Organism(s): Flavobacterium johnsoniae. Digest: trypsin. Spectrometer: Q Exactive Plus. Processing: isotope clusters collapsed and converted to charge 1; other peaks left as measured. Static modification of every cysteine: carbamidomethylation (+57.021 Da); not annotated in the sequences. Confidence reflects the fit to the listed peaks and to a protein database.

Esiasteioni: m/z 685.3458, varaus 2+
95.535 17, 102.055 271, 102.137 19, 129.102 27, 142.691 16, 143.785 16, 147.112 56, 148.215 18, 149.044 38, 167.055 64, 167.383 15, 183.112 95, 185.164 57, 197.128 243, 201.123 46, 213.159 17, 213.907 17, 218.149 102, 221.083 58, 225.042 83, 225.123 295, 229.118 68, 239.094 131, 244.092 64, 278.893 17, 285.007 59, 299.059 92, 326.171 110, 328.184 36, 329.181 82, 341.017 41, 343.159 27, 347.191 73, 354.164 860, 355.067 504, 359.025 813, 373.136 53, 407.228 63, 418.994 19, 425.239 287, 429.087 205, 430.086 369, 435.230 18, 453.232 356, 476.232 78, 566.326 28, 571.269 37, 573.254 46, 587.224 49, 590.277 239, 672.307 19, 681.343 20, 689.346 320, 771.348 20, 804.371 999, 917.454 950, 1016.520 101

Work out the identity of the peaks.
y1+ (147.112); y2+ (218.149); y3+ (347.191); y4+ (476.232); y5+ (590.277); y6+ (689.346); y7+ (804.371); y8+ (917.454); y9+ (1016.520); b2+ (225.123); b3+ (354.164); b4+ (453.232); b6+ (681.343); y1-H2O+ (129.102); y2-NH3+ (201.123); y3-H2O+ (329.181); y5-NH3+ (573.254); a2+ (197.128); a3+ (326.171); a4+ (425.239); int(VL-CO) (185.164); int(VL) (213.159); int(EV) (229.118); int(NE) (244.092); int(VLD) (328.184); int(VNE) (343.159); int(NEE) (373.136); imm. E (102.055)

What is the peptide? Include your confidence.
[Gln->pyro-Glu]-QLEVLDVNEEAK, probability 99%

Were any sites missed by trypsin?
No.

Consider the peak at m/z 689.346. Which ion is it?
That peak, m/z 689.346, is y6+: the last 6 residues (VNEEAK), charge 1+.

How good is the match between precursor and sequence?
That is an error of -0.2 ppm, since the calculated m/z is 685.3459.

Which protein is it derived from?
Ppx/GppA phosphatase family protein (SAMN05444388_10119, A0A1M5FMY7), residues 135 to 146.